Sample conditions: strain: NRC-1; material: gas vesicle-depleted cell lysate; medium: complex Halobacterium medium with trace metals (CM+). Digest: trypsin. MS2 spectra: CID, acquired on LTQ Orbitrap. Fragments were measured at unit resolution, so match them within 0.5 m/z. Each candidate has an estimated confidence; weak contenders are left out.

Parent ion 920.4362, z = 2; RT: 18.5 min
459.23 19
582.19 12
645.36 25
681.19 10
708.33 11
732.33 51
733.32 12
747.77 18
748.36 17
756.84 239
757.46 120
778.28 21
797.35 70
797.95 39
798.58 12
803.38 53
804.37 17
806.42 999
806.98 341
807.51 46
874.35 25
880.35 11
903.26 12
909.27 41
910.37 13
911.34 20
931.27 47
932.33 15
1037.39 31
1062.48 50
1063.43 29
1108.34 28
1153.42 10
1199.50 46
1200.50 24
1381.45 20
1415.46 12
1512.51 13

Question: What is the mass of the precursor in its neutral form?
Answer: The neutral mass is 1838.858 Da, from (m/z − 1.00728) × 2.

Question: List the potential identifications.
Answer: IDVPSEHMGAASGEVQGR (99%)

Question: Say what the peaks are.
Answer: 459.23 y4; 645.36 y6; 732.33 y7; 733.32 y7 M+1; 756.84 y15++; 778.28 b7; 797.35 y16-H2O++; 803.38 y8; 804.37 y8 M+1; 806.42 y16++; 874.35 y9; 909.27 b8; 910.37 b8 M+1; 931.27 y10; 932.33 y10 M+1; 1037.39 b10; 1062.48 y11; 1063.43 y11 M+1; 1108.34 b11; 1199.50 y12; 1200.50 y12 M+1; 1381.45 b14